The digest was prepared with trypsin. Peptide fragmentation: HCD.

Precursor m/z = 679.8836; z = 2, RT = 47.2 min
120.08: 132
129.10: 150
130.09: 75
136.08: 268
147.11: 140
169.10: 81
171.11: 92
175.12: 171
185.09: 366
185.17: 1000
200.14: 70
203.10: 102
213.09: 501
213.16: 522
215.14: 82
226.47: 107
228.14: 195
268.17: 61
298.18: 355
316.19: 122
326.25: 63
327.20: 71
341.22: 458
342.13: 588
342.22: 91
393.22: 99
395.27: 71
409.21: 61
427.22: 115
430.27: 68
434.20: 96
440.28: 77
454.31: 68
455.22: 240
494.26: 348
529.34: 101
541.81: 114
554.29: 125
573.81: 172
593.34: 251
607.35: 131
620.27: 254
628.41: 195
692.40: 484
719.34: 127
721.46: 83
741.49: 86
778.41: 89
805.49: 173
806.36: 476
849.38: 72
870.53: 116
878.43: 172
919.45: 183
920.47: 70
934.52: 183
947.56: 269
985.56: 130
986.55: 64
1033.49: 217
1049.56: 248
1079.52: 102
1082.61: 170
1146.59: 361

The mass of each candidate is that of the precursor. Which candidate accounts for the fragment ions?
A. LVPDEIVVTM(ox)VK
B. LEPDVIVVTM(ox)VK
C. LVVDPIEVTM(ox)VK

Best fit: A
b and y ions with a match: 11 for A, 8 for B and 7 for C.

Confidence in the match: confident
Fragment ions:
mz,ion
129.10,y1-H2O
130.09,y1-NH3
147.11,y1
185.17,a2
213.16,b2
342.13,internal PDE
393.22,y3
494.26,y4
529.34,y5-CH4SO
541.81,y10-CH4SO²⁺
554.29,b5
573.81,y10²⁺
593.34,y5
628.41,y6-CH4SO
692.40,y6
741.49,y7-CH4SO
805.49,y7
870.53,y8-CH4SO
934.52,y8
985.56,y9-CH4SO
1049.56,y9
1082.61,y10-CH4SO